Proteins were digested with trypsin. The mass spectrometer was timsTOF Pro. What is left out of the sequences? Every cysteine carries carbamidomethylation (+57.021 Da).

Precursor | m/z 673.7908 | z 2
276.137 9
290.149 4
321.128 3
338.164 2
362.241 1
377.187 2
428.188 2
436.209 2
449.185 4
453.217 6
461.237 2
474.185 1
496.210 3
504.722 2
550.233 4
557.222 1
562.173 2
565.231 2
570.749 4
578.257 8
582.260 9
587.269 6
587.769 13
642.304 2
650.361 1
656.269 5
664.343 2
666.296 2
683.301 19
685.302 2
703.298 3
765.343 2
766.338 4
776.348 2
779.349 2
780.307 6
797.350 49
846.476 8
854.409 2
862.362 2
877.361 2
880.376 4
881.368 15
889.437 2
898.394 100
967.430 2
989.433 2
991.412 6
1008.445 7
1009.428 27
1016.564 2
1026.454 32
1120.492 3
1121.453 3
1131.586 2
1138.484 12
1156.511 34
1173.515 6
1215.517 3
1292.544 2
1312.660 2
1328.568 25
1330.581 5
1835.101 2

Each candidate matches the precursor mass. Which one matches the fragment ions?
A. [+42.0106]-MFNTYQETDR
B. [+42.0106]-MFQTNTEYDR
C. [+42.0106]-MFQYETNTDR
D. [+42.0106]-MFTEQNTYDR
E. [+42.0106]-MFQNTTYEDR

[+42.0106]-MFQTNTEYDR, listed as B. Looking at matched b and y ions, we get 5 for A, 12 for B, 7 for C, 6 for D and 9 for E.

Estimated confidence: confident, 99%
Ion assignments:
FQ internal	276.137
y2	290.149
b2	321.128
b3	449.185
y3	453.217
y8-H2O++	504.722
b4	550.233
y4-NH3	565.231
y9-H2O++	578.257
y4	582.260
y9++	587.269
y5	683.301
y6-NH3	780.307
y6	797.350
y7-H2O	880.376
y7-NH3	881.368
y7	898.394
y8-H2O	1008.445
y8-NH3	1009.428
y8	1026.454
y9-NH3	1156.511
y9	1173.515